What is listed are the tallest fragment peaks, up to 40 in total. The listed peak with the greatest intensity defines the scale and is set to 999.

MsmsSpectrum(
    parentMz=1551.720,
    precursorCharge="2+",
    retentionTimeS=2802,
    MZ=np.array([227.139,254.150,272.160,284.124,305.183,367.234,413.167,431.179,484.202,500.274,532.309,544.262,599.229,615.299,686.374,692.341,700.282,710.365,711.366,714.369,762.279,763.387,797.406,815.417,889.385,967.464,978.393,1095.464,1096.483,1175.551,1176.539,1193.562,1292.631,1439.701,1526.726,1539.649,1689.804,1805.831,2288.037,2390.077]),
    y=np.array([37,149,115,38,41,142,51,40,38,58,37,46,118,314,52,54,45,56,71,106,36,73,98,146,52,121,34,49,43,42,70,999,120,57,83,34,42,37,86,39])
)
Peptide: [+57.0215]-LTIDDVTPADEADYSFVPEGFAC[+57.0215]NLSAK (75%)
Annotated peaks:
1193.56  y11
615.30  b5
254.15  b2-H2O
815.42  b7
367.23  b3-H2O
967.46  y9
1292.63  y12
599.23  internal PADEAD
272.16  b2
714.37  b6
797.41  b7-H2O
2288.04  y21
1526.73  y14
763.39  y7
1176.54  y11-NH3
500.27  b4
1439.70  y13
692.34  y6
686.37  a6
413.17  internal PADE
1175.55  y11-H2O
1689.80  y15
305.18  y3
431.18  internal DDVT
484.20  internal PADEA
284.12  internal PAD
532.31  y5

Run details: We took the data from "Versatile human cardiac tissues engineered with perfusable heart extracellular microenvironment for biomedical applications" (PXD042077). Sample: Sus scrofa domesticus. Experimental condition: material: decellularized heart extracellular matrix hydrogel. enzyme=trypsin. Instrument: Q Exactive HF (fragmentation by HCD).